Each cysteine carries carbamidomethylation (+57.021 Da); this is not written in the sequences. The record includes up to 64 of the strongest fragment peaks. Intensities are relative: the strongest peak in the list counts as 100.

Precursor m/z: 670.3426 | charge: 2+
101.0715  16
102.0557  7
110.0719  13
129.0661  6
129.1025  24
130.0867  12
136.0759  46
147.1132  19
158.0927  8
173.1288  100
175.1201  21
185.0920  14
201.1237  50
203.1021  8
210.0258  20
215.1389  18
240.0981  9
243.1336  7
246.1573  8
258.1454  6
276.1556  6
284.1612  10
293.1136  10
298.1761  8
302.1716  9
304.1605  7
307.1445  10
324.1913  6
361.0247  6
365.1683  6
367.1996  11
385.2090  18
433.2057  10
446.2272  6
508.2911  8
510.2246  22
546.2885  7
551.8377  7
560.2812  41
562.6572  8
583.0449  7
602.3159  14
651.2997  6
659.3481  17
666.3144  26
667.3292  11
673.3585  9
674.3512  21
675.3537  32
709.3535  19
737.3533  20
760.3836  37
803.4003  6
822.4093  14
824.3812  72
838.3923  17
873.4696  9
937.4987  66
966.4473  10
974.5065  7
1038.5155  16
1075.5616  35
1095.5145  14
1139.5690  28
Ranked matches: {"TVTTLSAGVSM[Oxidation]EK": "confident, 99%"}
PTMs: oxidation on M11
Formula: C55H98N14O22S
Calculated monoisotopic mass: 1338.6701 Da
Explained intensity: 48%
Cleavages seen: 8 of 12
Neutral mass: 1338.671 Da
Matched peaks: E immonium at 102.0557, y1-H2O at 129.1025, y1-NH3 at 130.0867, y1 at 147.1132, a2 at 173.1288, b2 at 201.1237, y2-H2O at 258.1454, y2 at 276.1556, b3-H2O at 284.1612, b3 at 302.1716, b4-H2O at 385.2090, y4-CH4SO at 446.2272, y4 at 510.2246, y6-CH4SO at 602.3159, y6 at 666.3144, y7 at 737.3533, y8-CH4SO at 760.3836, y8 at 824.3812, y9-CH4SO at 873.4696, y10 at 1038.5155, y11-CH4SO at 1075.5616, y11 at 1139.5690

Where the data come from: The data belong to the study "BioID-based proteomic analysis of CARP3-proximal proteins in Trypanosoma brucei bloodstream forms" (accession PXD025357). The origin of the sample is Trypanosoma brucei. Recorded for this sample: material: cells; time: bloodstream form. The enzyme used for digestion was trypsin. The experiment used Q Exactive as its mass spectrometer. The peak lists were processed by MaxQuant, which moves fragments of known charge to their 1+ m/z.